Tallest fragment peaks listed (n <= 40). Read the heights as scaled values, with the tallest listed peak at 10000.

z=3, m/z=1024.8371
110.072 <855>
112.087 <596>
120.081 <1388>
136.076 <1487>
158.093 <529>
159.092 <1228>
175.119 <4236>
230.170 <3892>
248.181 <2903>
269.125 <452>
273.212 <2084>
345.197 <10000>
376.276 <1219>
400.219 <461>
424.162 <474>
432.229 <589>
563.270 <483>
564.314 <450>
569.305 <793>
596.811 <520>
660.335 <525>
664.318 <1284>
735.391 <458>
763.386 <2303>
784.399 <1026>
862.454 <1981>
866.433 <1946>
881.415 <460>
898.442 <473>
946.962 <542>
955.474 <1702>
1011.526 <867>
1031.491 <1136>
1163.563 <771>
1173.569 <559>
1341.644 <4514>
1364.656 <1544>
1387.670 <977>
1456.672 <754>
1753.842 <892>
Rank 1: (tmt)-N(deam)SMTVVWDRPTVDGGSEINGYFLER (prob. 99%)
Chemical formula: C132[13C]4H207N34[15N]O44S; Calculated mass: 3071.4861 Da; From protein: Titin (Ttn, A2ASS6)
Peak assignments: 175.119 y1 +R; 564.314 y4 +FLE; 784.399 y6 +GY; 898.442 y7 +N; 1011.526 y8 +I; 1341.644 y12; 1456.672 y13 +D; 1753.842 y16 +PTV; 955.474 y17^2 +R; 1364.656 y24^2; 345.197 b1 +(tmt)-N(deam); 432.229 b2 +S; 563.270 b3 +M; 664.318 b4 +T; 763.386 b5 +V; 862.454 b6 +V; 1163.563 b8 +WD; 660.335 b9^2 +R; 866.433 b13^2; 1031.491 b17^2; 1173.569 b20^2 +ING; 158.093 y1-NH3; 400.219 y3-NH3; 881.415 y7-NH3; 946.962 y17-NH3^2; 735.391 a5; 112.087 Imm-R-NH3; 120.081 Imm-F; 136.076 Imm-Y; 159.092 Imm-W; 230.170 whole tag

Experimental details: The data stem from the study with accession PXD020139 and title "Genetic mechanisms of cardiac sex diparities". The analysed material came from Mus musculus. Hearts lysed with or without subcellular fractionation, reduced (TCEP), alkylated (CAM), methanol/chloroform precipitated, trypsin digested, TMT 10-plex labelled (adult) or label-free (e9.5), StageTip or high-pH reversed-phase fractionated into 10 fractions, LC-MS/MS on Q Exactive HF. Recorded for this sample: material: heart; mixed conditions: sexes and strains or genotypes in one TMT set; fraction: 3. The digest was prepared with trypsin. Instrument: Q Exactive HF (fragmentation by HCD).